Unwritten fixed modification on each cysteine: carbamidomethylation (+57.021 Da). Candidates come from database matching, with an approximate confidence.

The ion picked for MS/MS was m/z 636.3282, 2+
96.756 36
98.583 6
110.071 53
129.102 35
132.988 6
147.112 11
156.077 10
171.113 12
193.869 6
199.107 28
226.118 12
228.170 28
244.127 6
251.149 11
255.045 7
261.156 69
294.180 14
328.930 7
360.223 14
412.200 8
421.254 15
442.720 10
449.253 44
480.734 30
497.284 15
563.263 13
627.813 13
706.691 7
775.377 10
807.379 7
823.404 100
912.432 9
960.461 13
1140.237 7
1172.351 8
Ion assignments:
147.112	y1+ +K
261.156	y2+ +N
360.223	y3+ +V
497.284	y4+ +H
823.404	y7+ +PND
412.200	y7++
960.461	y8+ +H
480.734	y8++
199.107	b2+ +TP
449.253	b4+ +IH
775.377	b7+ +PND
912.432	b8+ +H
129.102	y1-H2O+
244.127	y2-NH3+
294.180	b3-H2O+
171.113	a2+
421.254	a4+
627.813	p-NH3++
251.149	int IH
110.071	imm(H)
Putative IDs:
* TPIHPNDHVNK	99%
Modified residues: none
Molecular formula: C55H86N18O17
Precursor error: +0.0 ppm
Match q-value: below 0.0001
Source protein: fumarate hydratase (TRIADDRAFT_61292, B3SAK5)
Protein positions: 155-165
Residues the ladder does not order: T1-P2, P5-D7

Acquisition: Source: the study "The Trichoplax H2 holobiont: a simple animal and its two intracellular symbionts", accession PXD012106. The biological source of the sample is Trichoplax sp. H2. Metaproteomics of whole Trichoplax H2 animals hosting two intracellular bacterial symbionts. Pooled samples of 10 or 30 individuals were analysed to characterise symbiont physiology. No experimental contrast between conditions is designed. The sample: material: whole animals. Cleaved with trypsin. Tandem mass spectra were obtained on Q Exactive by means of HCD fragmentation.